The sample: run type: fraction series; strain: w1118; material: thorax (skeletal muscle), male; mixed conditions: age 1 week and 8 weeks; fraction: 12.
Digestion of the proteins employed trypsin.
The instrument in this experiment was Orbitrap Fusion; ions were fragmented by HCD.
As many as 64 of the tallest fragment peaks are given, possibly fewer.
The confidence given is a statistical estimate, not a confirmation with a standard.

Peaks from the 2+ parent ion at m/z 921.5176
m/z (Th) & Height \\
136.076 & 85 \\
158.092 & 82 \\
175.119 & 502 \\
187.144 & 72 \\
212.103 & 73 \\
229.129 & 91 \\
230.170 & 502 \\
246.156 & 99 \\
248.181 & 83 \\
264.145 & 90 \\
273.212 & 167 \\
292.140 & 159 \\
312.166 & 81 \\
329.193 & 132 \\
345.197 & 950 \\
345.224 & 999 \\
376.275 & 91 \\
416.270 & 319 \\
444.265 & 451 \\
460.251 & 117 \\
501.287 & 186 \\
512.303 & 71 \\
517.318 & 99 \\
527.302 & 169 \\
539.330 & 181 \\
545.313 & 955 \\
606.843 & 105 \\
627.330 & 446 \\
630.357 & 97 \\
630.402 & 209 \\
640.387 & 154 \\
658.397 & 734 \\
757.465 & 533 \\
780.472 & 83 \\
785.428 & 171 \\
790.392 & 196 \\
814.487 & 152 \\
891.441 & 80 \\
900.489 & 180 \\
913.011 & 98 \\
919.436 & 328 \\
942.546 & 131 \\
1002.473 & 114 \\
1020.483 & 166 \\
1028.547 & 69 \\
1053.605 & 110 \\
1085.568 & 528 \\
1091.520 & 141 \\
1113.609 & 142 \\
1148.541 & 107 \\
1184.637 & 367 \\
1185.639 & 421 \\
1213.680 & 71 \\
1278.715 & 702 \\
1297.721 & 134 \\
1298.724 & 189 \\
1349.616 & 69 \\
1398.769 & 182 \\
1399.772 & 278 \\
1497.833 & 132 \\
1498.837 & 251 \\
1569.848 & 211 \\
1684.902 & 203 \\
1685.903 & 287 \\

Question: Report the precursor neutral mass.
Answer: 1841.021 Da, i.e. (m/z − 1.00728) × 2.

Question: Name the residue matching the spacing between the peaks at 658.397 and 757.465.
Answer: Peak-to-peak difference 99.068; matches valine (V), residue mass 99.068.

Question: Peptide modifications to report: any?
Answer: Yes, the peptide has a TMT 6/10/11-plex tag on the N-terminus.

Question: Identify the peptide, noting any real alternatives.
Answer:
1. [+229.1629]-DVTIVGQGNVAVDVAR, 99%

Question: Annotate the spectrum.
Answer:
175.119 → y1+
246.156 → y2+
345.224 → y3+
460.251 → y4+
630.357 → y6+
900.489 → y9+
1028.547 → y10+
1085.568 → y11+
1184.637 → y12+
1297.721 → y13+
1398.769 → y14+
345.197 → b1+
444.265 → b2+
545.313 → b3+
658.397 → b4+
757.465 → b5+
814.487 → b6+
942.546 → b7+
1113.609 → b9+
158.092 → y1-NH3+
229.129 → y2-NH3+
527.302 → b3-H2O+
640.387 → b4-H2O+
416.270 → a2+
517.318 → a3+
630.402 → a4+
913.011 → precursor-NH3++
230.170 → intact tag
1185.639 → y12+ M+1
1298.724 → y13+ M+1
1399.772 → y14+ M+1

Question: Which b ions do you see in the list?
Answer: b1, b2, b3, b4, b5, b6, b7 and b9.